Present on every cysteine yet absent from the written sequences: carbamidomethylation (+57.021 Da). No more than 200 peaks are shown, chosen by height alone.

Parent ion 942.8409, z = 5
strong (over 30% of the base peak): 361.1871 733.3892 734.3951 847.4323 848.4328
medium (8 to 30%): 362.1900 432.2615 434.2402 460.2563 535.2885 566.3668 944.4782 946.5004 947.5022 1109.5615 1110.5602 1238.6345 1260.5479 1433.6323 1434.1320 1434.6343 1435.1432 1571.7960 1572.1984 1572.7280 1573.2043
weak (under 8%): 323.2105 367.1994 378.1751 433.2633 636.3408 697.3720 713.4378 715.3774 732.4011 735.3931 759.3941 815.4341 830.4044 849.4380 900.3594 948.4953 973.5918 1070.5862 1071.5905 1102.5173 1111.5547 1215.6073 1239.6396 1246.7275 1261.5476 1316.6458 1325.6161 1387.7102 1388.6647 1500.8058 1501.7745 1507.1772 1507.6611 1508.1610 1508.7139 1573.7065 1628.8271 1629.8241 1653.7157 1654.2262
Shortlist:
1. FVNVPVNSFYKEHLTALQSGCCKPSDECGFEYVNPTTWTK (possible)
Observed mass: 4709.168 Da
Labelled peaks: 361.1871 b3; 362.1900 b3 isotope; 367.1994 y6^2+; 432.2615 a4; 433.2633 a4 isotope; 434.2402 y3; 460.2563 b4; 535.2885 y4; 636.3408 y5; 715.3774 y6-18; 733.3892 y6; 734.3951 y6 isotope; 735.3931 y6 2nd isotope; 830.4044 y7-17; 847.4323 y7; 848.4328 y7 isotope; 849.4380 y7 2nd isotope; 946.5004 y8; 947.5022 y8 isotope; 1109.5615 y9; 1110.5602 y9 isotope; 1111.5547 y9 2nd isotope

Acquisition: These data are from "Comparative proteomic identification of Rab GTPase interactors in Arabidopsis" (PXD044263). Biological source: Arabidopsis thaliana. The sample: strain: Col-0; material: roots; treatment: naphthyl acetic acid; dose: 5 µM; time: 3 days after treatment (17 days growth); medium: 0.3x Murashige and Skoog, 1% sucrose, liquid; extract: anti-GFP co-immunoprecipitation of crosslinked microsomes. Peptides were produced with trypsin as the protease. Source instrument: Q Exactive.